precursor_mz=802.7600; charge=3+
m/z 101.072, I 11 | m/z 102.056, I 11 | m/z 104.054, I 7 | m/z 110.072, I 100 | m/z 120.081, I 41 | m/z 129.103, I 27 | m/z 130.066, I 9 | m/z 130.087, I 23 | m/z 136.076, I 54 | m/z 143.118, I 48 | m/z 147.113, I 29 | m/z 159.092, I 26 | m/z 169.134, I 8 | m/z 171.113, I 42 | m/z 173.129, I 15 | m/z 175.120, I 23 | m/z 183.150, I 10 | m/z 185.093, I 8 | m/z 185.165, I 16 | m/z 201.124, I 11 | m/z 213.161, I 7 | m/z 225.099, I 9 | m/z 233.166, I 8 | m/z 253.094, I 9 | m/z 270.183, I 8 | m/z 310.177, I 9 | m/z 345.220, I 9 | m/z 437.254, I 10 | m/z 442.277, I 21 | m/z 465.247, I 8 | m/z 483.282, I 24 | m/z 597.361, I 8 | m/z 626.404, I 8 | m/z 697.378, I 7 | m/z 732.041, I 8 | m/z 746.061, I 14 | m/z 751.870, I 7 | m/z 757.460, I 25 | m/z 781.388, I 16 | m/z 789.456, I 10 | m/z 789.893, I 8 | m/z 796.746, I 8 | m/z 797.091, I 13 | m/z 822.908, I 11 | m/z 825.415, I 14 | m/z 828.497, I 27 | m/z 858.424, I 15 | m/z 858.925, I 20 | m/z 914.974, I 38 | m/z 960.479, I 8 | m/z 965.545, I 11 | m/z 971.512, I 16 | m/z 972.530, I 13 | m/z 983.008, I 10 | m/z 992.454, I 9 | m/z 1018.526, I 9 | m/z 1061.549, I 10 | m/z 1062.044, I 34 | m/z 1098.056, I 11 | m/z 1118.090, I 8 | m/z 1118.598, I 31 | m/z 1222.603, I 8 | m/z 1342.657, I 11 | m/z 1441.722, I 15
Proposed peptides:
1) AVLSAEQ(+0.98)LRDEEVHAGLGELLR	probable
Modifications: deamidation on Q7
Monoisotopic mass: 2405.2551 Da
Share of listed intensity explained: 45%
Bond coverage: 9 of 21
From protein: Serpin H1 (SERPINH1, P50454)
Protein positions: 95-116
Species: Homo sapiens
Assignments:
ion	m/z
immonium E	102.056
immonium H	110.072
a2	143.118
b2	171.113
int(LS-CO)	173.129
y1	175.120
int(VL-CO)	185.165
int(LS)	201.124
int(VL)	213.161
y9 2+	483.282
y20 3+	746.061
y7	757.460
b14-NH3 2+	781.388
b14 2+	789.893
p-NH3 3+	797.091
b15 2+	825.415
y8	828.497
y17 2+	983.008
y18 2+	1018.526
y19 2+	1062.044
b12	1342.657
b13	1441.722

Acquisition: Source species: Homo sapiens. Sample conditions: material: cells; extract: HLA class I bound peptides (immunoprecipitation); fraction: SCX fraction 3. Fragmentation: HCD.